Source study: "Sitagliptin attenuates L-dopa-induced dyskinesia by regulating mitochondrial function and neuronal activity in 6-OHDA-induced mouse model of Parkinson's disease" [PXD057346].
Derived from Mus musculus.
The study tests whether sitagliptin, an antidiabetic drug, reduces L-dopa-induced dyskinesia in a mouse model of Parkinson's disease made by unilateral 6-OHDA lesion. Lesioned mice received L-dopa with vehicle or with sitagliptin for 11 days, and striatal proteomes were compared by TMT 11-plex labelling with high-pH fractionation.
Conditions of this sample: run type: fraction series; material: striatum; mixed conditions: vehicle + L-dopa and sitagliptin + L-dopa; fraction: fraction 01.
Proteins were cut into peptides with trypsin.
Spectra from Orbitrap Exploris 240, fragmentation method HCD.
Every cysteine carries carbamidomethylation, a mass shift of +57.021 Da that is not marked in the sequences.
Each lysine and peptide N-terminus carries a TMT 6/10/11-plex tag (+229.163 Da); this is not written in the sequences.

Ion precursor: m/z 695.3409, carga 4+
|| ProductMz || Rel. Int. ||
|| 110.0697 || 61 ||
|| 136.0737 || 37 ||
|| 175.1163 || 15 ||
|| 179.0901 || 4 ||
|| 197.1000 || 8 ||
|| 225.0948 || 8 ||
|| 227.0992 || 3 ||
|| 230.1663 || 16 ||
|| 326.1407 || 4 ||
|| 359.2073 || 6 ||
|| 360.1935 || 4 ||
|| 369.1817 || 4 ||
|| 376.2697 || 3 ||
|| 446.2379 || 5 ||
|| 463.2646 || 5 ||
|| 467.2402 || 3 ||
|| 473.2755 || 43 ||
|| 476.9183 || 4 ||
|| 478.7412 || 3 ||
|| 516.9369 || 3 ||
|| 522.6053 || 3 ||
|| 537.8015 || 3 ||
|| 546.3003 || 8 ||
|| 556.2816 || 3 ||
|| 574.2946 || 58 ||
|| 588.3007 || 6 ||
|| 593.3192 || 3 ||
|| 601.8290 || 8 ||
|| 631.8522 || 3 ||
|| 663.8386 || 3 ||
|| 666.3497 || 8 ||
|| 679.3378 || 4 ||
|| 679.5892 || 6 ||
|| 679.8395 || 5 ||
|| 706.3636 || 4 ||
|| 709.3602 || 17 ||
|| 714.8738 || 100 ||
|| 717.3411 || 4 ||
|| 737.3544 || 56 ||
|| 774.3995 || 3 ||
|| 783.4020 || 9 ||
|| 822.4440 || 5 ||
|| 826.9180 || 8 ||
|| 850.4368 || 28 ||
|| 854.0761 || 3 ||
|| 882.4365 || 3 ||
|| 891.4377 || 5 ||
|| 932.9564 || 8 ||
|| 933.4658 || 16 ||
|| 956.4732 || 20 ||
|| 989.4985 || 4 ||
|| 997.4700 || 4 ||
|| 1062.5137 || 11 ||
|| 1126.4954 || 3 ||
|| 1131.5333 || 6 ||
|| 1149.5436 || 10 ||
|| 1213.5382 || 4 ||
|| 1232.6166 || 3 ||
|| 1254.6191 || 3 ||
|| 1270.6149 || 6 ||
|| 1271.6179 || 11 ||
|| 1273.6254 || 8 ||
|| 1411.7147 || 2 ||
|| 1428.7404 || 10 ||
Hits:
  ESQYLM[Oxidation]ESHPEQKEDIGQR (confident, 99%)
Calculated mass: 2777.3696 Da; Mass error: -12.6 ppm; Matched intensity: 86%; Cleavages seen: 17 of 18; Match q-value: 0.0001; Organism: Mus musculus; Neutral mass: 2777.334 Da; Order not shown by the fragments: G17-Q18
Fragment matches:
imm(H): 110.0697
imm(Y): 136.0737
y1+: 175.1163
internal SH-CO: 197.1000
internal SH: 225.0948
internal PE: 227.0992
intact tag: 230.1663
b1+: 359.2073
y3+: 360.1935
b2+: 446.2379
y4+: 473.2755
y10+++: 476.9183
y11+++: 522.6053
y7++: 537.8015
a3+: 546.3003
b3-H2O+: 556.2816
b3+: 574.2946
y5+: 588.3007
y8-NH3++: 593.3192
y8++: 601.8290
y9++: 666.3497
prec-CH4SO++++: 679.3378
prec-CH4SO++++ isotope: 679.5892
prec-CH4SO++++ 2nd isotope: 679.8395
y10-NH3++: 706.3636
a4+: 709.3602
y10++: 714.8738
y6+: 717.3411
b4+: 737.3544
y11-H2O++: 774.3995
y11++: 783.4020
a5+: 822.4440
y12++: 826.9180
b5+: 850.4368
y13-H2O++: 882.4365
y13++: 891.4377
internal PEQKED: 956.4732
b6+: 997.4700
b7-CH4SO+: 1062.5137
b8-CH4SO+: 1149.5436
b8+: 1213.5382
y10-NH3+: 1411.7147
y10+: 1428.7404